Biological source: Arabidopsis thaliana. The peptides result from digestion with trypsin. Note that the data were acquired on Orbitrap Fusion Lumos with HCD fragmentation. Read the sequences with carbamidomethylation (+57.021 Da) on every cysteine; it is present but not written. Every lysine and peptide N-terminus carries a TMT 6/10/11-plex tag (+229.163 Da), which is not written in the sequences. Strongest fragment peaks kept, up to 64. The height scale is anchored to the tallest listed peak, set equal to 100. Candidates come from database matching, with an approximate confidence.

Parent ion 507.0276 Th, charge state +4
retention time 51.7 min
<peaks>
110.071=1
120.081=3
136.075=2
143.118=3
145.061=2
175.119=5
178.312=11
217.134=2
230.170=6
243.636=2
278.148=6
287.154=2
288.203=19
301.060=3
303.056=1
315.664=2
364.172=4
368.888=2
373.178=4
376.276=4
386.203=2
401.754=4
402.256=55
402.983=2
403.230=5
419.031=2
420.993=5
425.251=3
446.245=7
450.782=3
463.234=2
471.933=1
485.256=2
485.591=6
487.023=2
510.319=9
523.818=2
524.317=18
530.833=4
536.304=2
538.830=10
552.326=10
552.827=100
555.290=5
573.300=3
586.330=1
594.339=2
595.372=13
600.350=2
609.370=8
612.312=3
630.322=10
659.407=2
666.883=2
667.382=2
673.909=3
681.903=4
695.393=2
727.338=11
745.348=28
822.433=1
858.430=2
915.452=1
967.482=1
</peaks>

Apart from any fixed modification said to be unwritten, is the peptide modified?
Yes: oxidation on M11.

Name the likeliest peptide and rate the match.
TDKPFGINGSM(+15.99)DLR (99%)

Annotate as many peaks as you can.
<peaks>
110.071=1 [unknown]
120.081=3 [Imm-F]
136.075=2 [unknown]
143.118=3 [unknown]
145.061=2 [internal GS]
175.119=5 [y1]
178.312=11 [unknown]
217.134=2 [unknown]
230.170=6 [cleaved tag]
243.636=2 [unknown]
278.148=6 [unknown]
287.154=2 [unknown]
288.203=19 [y2]
301.060=3 [unknown]
303.056=1 [unknown]
315.664=2 [unknown]
364.172=4 [unknown]
368.888=2 [unknown]
373.178=4 [unknown]
376.276=4 [unknown]
386.203=2 [y3-NH3]
401.754=4 [unknown]
402.256=55 [b3 2+]
402.983=2 [unknown]
403.230=5 [y3]
419.031=2 [unknown]
420.993=5 [unknown]
425.251=3 [unknown]
446.245=7 [b2]
450.782=3 [b4 2+]
463.234=2 [unknown]
471.933=1 [unknown]
485.256=2 [unknown]
485.591=6 [unknown]
487.023=2 [unknown]
510.319=9 [unknown]
523.818=2 [unknown]
524.317=18 [b5 2+]
530.833=4 [unknown]
536.304=2 [unknown]
538.830=10 [unknown]
552.326=10 [unknown]
552.827=100 [b6 2+]
555.290=5 [unknown]
573.300=3 [y5-CH4SO]
586.330=1 [unknown]
594.339=2 [unknown]
595.372=13 [unknown]
600.350=2 [unknown]
609.370=8 [b7 2+]
612.312=3 [unknown]
630.322=10 [y6-CH4SO]
659.407=2 [internal KPFG]
666.883=2 [unknown]
667.382=2 [unknown]
673.909=3 [unknown]
681.903=4 [unknown]
695.393=2 [unknown]
727.338=11 [unknown]
745.348=28 [unknown]
822.433=1 [unknown]
858.430=2 [unknown]
915.452=1 [unknown]
967.482=1 [unknown]
</peaks>

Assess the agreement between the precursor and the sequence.
The calculated m/z equals 507.0264; accordingly, the error equals +2.3 ppm.